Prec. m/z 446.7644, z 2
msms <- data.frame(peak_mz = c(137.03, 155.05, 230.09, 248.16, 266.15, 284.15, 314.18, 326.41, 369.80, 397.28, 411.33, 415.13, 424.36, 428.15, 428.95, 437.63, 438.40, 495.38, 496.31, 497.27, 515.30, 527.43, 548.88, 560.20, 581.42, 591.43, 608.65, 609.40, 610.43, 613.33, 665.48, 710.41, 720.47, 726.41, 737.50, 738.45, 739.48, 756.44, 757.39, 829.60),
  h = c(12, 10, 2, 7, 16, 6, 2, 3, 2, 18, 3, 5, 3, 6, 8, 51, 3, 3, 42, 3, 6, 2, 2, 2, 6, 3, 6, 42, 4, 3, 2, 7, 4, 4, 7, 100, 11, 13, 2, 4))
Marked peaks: 155.05 (y1 +K[Label:13C(6)15N(2)]), 284.15 (y2 +E), 397.28 (y3 +I), 613.33 (y5 +SE), 726.41 (y6 +I), 496.31 (b4), 609.40 (b5 +I), 738.45 (b6 +E), 137.03 (y1-H2O), 266.15 (y2-H2O), 591.43 (b5-H2O), 720.47 (b6-H2O), 581.42 (a5), 710.41 (a6), 437.63 (prec-H2O(2+)), 497.27 (b4 13C), 610.43 (b5 13C), 739.48 (b6 13C)
Candidates:
  R[Label:13C(6)15N(4)]ISEIEK[Label:13C(6)15N(2)], 95%
  R[Label:13C(6)15N(4)]LSEIEK[Label:13C(6)15N(2)], 5%
These differ only by I and L, which have the same mass.
Modifications: a heavy SILAC label on R1 and a heavy SILAC label on K7; Formula: C25[13C]12H67N5[15N]6O13; Precursor mass error: -0.2 ppm; Matched intensity: 78%; Bond coverage: 5 of 6; Source protein: Small ribosomal subunit protein uS2 (rpsB, A6QGF6); Residues: 113-119; Protein's organism: Staphylococcus aureus; Stretches of unproven order: S3-E4

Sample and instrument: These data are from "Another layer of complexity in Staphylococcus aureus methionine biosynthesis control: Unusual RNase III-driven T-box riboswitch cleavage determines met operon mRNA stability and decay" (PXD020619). Taxon: Staphylococcus aureus subsp. aureus str. Newman. The sample: strain: Newman; material: cells; medium: chemically defined medium without methionine; treatment: methionine addition after methionine deprivation; dose: 10 mM methionine. The proteins underwent trypsin digestion. The fragment scans are low resolution (about ±0.5 m/z).